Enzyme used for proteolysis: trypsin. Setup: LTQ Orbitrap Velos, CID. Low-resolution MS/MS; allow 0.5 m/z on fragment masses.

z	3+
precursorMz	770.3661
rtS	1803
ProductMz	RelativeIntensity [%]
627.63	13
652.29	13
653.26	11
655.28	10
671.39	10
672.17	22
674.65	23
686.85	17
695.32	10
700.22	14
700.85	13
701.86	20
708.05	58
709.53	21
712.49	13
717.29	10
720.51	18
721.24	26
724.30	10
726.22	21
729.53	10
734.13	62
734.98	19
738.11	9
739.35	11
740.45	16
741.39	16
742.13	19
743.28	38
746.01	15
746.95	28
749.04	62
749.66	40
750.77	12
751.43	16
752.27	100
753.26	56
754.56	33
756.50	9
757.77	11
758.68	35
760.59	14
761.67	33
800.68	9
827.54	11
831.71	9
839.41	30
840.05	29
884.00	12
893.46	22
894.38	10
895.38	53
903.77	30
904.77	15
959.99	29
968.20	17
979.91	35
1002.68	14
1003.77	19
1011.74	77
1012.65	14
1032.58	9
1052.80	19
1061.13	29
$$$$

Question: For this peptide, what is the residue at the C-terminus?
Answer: K = lysine.

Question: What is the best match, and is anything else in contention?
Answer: STVSEQADKENNLENEKM(+15.99)VK
Chance of being right: 99%

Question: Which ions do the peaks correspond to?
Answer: 652.29 b12 2+; 839.41 y14 2+; 893.46 y7; 894.38 y7 13C; 895.38 b16 2+; 903.77 y15 2+; 968.20 y16 2+; 1011.74 y17 2+; 1032.58 b18 2+; 1061.13 y18 2+

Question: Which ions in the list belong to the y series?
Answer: y7, y14, y15, y16, y17 and y18.

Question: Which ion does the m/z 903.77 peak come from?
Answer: That's y15 2+ at m/z 903.77, in other words the last 15 residues (QADKENNLENEKMVK), charge 2+.

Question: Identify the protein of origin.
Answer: Shugoshin 2 (SGO2, Q562F6), residues 1107 to 1126.